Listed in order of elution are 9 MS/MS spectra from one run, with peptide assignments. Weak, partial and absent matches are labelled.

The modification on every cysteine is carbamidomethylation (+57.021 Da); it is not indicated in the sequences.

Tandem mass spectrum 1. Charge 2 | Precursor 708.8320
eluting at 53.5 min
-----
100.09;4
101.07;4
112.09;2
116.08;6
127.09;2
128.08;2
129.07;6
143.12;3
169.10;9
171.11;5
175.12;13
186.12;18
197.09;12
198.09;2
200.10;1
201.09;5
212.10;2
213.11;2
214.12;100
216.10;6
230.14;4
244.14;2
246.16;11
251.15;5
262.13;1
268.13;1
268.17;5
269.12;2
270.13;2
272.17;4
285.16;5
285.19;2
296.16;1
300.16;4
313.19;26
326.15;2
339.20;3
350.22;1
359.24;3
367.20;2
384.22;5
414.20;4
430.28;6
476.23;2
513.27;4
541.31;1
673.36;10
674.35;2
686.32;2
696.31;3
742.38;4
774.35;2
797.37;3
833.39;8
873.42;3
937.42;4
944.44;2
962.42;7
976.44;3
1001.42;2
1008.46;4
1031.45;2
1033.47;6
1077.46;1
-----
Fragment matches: 175.12 -> y1 +R, 674.35 -> y8, 212.10 -> b3 +GGP, 269.12 -> b4 +G, 476.23 -> b7-H2O, 112.09 -> imm R-NH3
Potential peptides:
1. GGPGAPGSCAAATAGGR at M+2: very low

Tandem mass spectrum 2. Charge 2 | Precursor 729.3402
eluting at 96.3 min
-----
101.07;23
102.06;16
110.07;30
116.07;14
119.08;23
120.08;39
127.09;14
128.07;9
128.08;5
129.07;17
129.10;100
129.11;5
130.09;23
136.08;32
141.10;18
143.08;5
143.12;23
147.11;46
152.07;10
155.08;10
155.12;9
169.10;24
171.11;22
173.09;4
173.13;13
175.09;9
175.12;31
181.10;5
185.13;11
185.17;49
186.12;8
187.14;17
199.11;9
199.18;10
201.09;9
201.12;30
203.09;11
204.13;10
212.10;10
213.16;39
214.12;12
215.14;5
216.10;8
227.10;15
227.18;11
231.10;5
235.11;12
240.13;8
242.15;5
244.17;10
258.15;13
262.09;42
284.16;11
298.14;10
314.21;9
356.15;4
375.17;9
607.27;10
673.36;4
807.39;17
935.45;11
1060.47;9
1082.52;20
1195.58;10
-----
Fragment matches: 175.12 -> y1 +R, 607.27 -> y5, 807.39 -> y7 +SL, 935.45 -> y8 +Q, 1082.52 -> y9 +F, 1195.58 -> y10 +I, 262.09 -> b2 +TC, 375.17 -> b3 +I, 101.07 -> imm Q, 102.06 -> imm E, 120.08 -> imm F, 129.11 -> imm R
Potential peptides:
1. TCIFQSLSESER at M+1: very high
PTMs: only the fixed ones
Chemical formula: C60H97N17O23S

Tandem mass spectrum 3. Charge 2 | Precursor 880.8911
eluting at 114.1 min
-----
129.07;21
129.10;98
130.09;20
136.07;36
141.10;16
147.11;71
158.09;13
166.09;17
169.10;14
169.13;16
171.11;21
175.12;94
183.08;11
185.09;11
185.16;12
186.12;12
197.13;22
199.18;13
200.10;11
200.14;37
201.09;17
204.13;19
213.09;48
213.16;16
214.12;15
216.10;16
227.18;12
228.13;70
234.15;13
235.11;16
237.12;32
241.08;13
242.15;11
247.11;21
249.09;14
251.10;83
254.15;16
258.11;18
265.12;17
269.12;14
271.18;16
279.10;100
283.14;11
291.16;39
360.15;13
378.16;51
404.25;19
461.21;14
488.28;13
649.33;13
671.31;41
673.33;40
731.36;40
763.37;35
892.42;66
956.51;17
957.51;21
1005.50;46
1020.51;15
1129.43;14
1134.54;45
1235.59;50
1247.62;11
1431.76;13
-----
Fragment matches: 147.11 -> y1 +K, 234.15 -> y2 +S, 291.16 -> y3 +G, 404.25 -> y4 +L, 649.33 -> y7 +GGM, 763.37 -> y8 +N, 892.42 -> y9 +E, 1005.50 -> y10 +I, 1134.54 -> y11 +E, 1235.59 -> y12 +T, 279.10 -> b2 +DY, 378.16 -> b3 +V, 129.10 -> y1-H2O, 130.09 -> y1-NH3, 360.15 -> b3-H2O, 251.10 -> a2, 136.07 -> imm Y
Potential peptides:
1. DYVM(ox)TEIENGGMLGSK at M+1: high
PTMs: oxidation on M4
Chemical formula: C73H118N18O28S2

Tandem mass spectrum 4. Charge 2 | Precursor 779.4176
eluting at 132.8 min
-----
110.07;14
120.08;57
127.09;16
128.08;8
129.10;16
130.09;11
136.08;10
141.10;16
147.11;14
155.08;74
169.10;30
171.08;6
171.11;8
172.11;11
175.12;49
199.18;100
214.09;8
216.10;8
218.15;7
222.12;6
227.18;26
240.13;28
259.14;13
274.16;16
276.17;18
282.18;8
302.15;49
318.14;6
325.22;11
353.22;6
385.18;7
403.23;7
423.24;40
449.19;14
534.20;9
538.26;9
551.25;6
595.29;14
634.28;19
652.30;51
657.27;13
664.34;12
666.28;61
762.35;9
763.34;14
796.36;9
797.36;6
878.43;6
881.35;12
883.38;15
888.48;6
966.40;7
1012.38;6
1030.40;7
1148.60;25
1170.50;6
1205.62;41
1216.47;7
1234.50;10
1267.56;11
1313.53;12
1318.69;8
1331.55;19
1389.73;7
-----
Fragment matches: 175.12 -> y1 +R, 888.48 -> y8, 1148.60 -> y10 +PY, 1205.62 -> y11 +G, 1318.69 -> y12 +L, 1389.73 -> y13 +A, 169.10 -> b2 +AP, 240.13 -> b3 +A, 353.22 -> b4 +L, 222.12 -> b3-H2O, 141.10 -> a2, 325.22 -> a4, 282.18 -> internal PAL, 318.14 -> internal GPY, 136.08 -> imm Y
Potential peptides:
1. APALGPYSQ(deam)AVLVDR: moderate

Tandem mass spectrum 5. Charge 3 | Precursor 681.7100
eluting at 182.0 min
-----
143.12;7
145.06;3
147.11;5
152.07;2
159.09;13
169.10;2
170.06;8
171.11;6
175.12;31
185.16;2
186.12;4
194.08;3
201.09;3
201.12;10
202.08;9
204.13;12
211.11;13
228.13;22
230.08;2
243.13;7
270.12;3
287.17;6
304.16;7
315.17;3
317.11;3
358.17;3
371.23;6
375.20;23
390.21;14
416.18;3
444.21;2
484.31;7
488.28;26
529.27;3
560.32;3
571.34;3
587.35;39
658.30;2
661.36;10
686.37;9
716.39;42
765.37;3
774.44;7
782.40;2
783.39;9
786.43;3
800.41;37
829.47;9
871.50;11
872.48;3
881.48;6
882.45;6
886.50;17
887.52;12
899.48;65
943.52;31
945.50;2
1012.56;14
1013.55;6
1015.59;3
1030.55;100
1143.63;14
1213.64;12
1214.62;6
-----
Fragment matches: 175.12 -> y1 +R, 304.16 -> y2 +E, 375.20 -> y3 +A, 488.28 -> y4 +L, 587.35 -> y5 +V, 716.39 -> y6 +E, 829.47 -> y7 +L, 886.50 -> y8 +G, 943.52 -> y9 +G, 1030.55 -> y10 +S, 1143.63 -> y11 +I, 371.23 -> b3 +KLE, 484.31 -> b4 +L, 571.34 -> b5 +S, 686.37 -> b6 +D, 800.41 -> b7 +N, 899.48 -> b8 +V, 1012.56 -> b9 +I, 1213.64 -> b12 +SGG, 358.17 -> y3-NH3, 782.40 -> b7-H2O, 783.39 -> b7-NH3, 881.48 -> b8-H2O, 882.45 -> b8-NH3, 143.12 -> internal GL-CO, 145.06 -> internal SG, 171.11 -> internal GL, 201.09 -> internal AE, 201.12 -> internal LS, 202.08 -> internal SGG, 228.13 -> internal GGL, 230.08 -> internal DN, 243.13 -> internal LE, 315.17 -> internal ISGG, 317.11 -> internal SDN, 416.18 -> internal SDNV
Potential peptides:
1. KLELSDNVISGGLEVLAER at M+1: very high
PTMs: none
Chemical formula: C88H152N24O31

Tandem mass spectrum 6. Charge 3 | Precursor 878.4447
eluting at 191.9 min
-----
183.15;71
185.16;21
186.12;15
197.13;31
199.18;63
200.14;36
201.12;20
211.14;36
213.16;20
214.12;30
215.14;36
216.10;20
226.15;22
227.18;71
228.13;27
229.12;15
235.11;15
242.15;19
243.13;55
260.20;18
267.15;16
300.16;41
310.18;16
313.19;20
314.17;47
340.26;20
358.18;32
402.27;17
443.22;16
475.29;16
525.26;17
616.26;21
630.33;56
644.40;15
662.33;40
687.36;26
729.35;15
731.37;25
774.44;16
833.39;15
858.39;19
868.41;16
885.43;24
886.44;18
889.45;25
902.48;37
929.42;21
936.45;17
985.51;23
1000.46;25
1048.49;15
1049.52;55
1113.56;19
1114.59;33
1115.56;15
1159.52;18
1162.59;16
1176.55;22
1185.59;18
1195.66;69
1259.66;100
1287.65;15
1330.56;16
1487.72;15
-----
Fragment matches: 260.20 -> y2 +IK, 402.27 -> y4 +AA, 644.40 -> y6 +IE, 902.48 -> y8 +EE, 1049.52 -> y9 +M(ox), 525.26 -> y9++, 1259.66 -> y11 +PI, 630.33 -> y11++, 243.13 -> b2 +LE, 314.17 -> b3 +A, 885.43 -> b8, 1048.49 -> b9 +Y, 1176.55 -> b11 +AG, 985.51 -> y9-CH4SO, 1195.66 -> y11-CH4SO, 868.41 -> b8-NH3, 1159.52 -> b11-NH3, 215.14 -> a2, 358.18 -> internal PIM(ox), 616.26 -> internal PIM(ox)EE, 729.35 -> internal PIM(ox)EEI
Potential peptides:
1. LEAIETNNYAGPVPIM(ox)EEIEAAIK at M+2: very high
PTMs: oxidation on M16
Chemical formula: C116H187N27O40S

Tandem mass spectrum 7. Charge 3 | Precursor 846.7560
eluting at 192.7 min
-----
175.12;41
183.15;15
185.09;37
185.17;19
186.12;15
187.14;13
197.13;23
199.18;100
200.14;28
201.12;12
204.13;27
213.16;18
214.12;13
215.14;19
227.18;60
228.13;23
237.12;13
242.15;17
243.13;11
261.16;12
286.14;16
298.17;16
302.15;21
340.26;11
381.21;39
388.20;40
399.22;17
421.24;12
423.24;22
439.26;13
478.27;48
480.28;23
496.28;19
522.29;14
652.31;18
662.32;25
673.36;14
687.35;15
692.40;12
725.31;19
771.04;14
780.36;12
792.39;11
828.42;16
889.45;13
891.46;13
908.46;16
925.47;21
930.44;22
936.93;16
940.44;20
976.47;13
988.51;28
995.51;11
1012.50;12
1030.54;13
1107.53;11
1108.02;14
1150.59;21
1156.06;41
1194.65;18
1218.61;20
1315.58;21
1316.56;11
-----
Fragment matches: 175.12 -> y1 +R, 828.42 -> y7, 925.47 -> y8 +P, 1012.50 -> y9 +S, 976.47 -> y16++, 201.12 -> b2 +LS
Potential peptides:
1. LSNLASIFLQDYCSPPQVEEAR at M+1: low

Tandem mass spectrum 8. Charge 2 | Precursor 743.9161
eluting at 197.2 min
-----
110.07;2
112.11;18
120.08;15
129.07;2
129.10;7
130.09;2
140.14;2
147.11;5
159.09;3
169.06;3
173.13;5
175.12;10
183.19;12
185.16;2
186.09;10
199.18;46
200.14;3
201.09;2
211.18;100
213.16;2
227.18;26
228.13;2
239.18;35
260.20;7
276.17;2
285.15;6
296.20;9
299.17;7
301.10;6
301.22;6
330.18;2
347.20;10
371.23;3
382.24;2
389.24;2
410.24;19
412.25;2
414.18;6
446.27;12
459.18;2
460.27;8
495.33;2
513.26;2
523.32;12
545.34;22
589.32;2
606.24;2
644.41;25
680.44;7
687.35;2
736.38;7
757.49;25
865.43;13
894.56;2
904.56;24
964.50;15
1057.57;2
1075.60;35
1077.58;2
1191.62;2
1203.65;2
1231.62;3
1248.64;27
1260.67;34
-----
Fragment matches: 147.11 -> y1 +K, 260.20 -> y2 +L, 389.24 -> y3 +E, 460.27 -> y4 +A, 589.32 -> y5 +E, 736.38 -> y6 +F, 865.43 -> y7 +E, 964.50 -> y8 +V, 1077.58 -> y9 +L, 1191.62 -> y10 +N, 1248.64 -> y11 +G, 239.18 -> b2 +(+26)-IV, 296.20 -> b3 +G, 410.24 -> b4 +N, 523.32 -> b5 +L, 129.10 -> y1-H2O, 130.09 -> y1-NH3, 371.23 -> y3-H2O, 1231.62 -> y11-NH3, 112.11 -> a1, 211.18 -> a2, 382.24 -> a4, 495.33 -> a5, 185.16 -> internal LV-CO, 200.14 -> internal NL-CO, 201.09 -> internal EA, 213.16 -> internal LV, 228.13 -> internal NL, 285.15 -> internal GNL, 120.08 -> imm F
Potential peptides:
1. (+26)-IVGNLVEFEAELK: high
PTMs: an acetaldehyde adduct on the N-terminus

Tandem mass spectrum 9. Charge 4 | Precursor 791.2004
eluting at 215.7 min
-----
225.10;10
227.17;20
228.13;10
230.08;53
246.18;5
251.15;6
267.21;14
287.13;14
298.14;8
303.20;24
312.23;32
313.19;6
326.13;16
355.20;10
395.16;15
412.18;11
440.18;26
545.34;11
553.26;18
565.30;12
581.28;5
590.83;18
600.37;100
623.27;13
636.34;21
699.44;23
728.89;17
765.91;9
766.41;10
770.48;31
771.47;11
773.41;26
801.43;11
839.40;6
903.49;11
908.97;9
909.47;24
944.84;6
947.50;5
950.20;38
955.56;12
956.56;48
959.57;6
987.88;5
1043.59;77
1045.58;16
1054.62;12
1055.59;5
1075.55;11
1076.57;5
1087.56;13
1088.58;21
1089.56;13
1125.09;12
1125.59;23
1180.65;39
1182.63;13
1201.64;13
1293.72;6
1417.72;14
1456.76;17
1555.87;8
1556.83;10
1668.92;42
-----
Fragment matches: 246.18 -> y2 +VK, 303.20 -> y3 +G, 600.37 -> y6 +PSL, 699.44 -> y7 +V, 770.48 -> y8 +A, 956.56 -> y9 +W, 1043.59 -> y10 +S, 1180.65 -> y11 +H, 590.83 -> y11++, 1293.72 -> y12 +L, 565.30 -> y16+++, 947.50 -> y18++ +VT, 950.20 -> y27+++, 987.88 -> y28+++ +I, 312.23 -> b3 +VVI, 1054.62 -> b10, 225.10 -> internal HS, 251.15 -> internal LH, 355.20 -> internal AVPS
Potential peptides:
1. VVIPTSSTIRVIVTADDVLHSWAVPSLGVK at M+2: high
PTMs: none
Chemical formula: C144H239N37O42

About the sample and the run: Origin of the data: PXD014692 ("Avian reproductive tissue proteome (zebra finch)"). The sample is from Taeniopygia guttata. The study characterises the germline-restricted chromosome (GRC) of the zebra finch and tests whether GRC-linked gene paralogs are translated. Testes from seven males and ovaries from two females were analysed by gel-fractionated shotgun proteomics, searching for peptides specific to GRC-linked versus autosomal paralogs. Gonads dounced in RIPA buffer, 150 µg protein run on NuPAGE gel, 4 molecular-weight fractions per sample, in-gel trypsin digestion, StageTip desalting; EASY-nLC 1200 C18 215-min gradient, Q Exactive HF Top20 DDA, MaxQuant LFQ. Conditions of this sample: run type: fraction series; extract: RIPA buffer protein extract, SDS-PAGE in-gel tryptic digest. Proteolysis: trypsin. Fragmentation | HCD.